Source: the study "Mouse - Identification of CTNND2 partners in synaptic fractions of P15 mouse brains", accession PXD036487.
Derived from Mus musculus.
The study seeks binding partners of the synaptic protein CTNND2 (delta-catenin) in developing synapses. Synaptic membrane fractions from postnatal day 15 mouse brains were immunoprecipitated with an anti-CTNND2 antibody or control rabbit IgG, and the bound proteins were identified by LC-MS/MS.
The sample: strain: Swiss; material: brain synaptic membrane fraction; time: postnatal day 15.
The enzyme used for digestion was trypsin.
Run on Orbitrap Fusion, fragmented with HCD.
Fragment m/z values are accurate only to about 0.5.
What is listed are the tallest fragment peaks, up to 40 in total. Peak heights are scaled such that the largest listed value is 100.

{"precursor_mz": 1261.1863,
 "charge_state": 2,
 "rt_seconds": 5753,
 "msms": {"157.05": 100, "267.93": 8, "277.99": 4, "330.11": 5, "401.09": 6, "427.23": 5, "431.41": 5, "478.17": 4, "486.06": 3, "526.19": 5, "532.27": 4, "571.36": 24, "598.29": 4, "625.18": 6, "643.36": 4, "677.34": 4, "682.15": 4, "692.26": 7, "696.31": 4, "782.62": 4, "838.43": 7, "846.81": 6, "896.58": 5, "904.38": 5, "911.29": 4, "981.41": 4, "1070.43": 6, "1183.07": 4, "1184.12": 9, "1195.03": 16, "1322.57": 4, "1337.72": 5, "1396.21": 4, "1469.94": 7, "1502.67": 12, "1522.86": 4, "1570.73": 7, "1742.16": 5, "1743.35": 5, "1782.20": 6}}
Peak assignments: 571.36: y5, 838.43: y8, 1195.03: y11, 1322.57: y13, 1469.94: y14, 1183.07: y23++, 157.05: b2, 682.15: b7
Proposed peptide: GVPVAEEVSALFAGELNPVAPKAQK, 0.90
Modified residues: none | Explained intensity: 49% | Bond coverage: 7 of 24 | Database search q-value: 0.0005 | Species: Mus musculus